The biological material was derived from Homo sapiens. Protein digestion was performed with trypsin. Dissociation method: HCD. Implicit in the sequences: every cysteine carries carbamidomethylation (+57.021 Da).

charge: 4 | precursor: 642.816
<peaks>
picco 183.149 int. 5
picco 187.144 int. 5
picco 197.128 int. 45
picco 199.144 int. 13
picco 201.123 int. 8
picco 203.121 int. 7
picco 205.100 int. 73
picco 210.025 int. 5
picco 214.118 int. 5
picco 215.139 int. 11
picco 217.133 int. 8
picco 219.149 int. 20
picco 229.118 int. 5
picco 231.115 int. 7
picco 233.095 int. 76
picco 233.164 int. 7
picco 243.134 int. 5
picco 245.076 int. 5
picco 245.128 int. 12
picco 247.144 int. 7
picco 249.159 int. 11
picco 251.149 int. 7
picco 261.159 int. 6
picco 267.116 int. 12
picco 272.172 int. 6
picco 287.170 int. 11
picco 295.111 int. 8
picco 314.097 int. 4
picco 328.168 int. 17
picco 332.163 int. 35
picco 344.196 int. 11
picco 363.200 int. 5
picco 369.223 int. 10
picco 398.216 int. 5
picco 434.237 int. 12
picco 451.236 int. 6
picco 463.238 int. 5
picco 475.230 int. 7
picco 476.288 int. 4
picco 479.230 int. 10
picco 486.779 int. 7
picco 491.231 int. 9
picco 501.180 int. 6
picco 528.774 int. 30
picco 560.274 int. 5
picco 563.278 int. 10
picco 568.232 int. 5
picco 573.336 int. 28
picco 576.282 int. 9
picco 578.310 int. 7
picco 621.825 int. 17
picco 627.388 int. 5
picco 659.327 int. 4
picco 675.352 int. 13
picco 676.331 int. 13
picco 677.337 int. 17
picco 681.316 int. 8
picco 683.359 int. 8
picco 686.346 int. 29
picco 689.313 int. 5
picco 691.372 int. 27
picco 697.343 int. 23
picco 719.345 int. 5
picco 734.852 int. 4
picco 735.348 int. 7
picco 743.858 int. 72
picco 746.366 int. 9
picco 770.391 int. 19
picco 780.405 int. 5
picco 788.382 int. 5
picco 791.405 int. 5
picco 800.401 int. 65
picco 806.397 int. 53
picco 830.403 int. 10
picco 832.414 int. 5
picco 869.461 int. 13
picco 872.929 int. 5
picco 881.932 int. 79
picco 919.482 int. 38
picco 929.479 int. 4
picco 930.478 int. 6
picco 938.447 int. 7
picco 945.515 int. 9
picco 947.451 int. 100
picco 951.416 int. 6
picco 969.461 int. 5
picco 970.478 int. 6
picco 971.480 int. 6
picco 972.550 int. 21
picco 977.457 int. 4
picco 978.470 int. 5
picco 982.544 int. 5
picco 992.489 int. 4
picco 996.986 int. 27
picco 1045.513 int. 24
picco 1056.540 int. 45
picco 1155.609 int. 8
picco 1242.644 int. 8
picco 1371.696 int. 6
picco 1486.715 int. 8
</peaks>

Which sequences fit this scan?
TMVFPVMYLN[Deamidated]ESVHIDKETASR
Probability: 99%

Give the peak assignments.
y16^2	947.451
b15^2	881.932
b2	233.095
a2	205.100
y13^2	743.858
y14^2	800.401
b7	806.397
y9	1056.540
PV internal	197.128
y8	919.482
b3	332.163
y9^2	528.774
y12^2	686.346
y6	691.372
y17^2	996.986
y18^2	1045.513
y18^3	697.343
VF-28 internal	219.149
y12-18^2	677.337
PVM internal	328.168
y11^2	621.825
b6	675.352
y4	434.237
FP internal	245.128
MY-28 internal	267.116
VFP internal	344.196
b4	479.230
y5	563.278
y19^3	746.366
PVMY internal	491.231
b5	576.282
y10	1155.609
FP-28 internal	217.133
y13	1486.715
y11	1242.644
MY internal	295.111
LN[Deamidated]-28 internal	201.123
MV-28 internal	203.121
HI internal	251.149
MV internal	231.115
VF internal	247.144
y10^2	578.310
y16-18^2	938.447
y13-17^2	735.348
y12	1371.696
y8-18^2	451.236
b7-18	788.382
N[Deamidated]E internal	245.076
PVMYLN[Deamidated] internal	719.345
LN[Deamidated] internal	229.118
b15-18^2	872.929
b8	969.461
y13-18^2	734.852

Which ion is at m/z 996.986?
That's y17^2 at m/z 996.986, in other words the last 17 residues (VMYLNESVHIDKETASR), charge 2+.

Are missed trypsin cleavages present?
Yes, 1: after K17.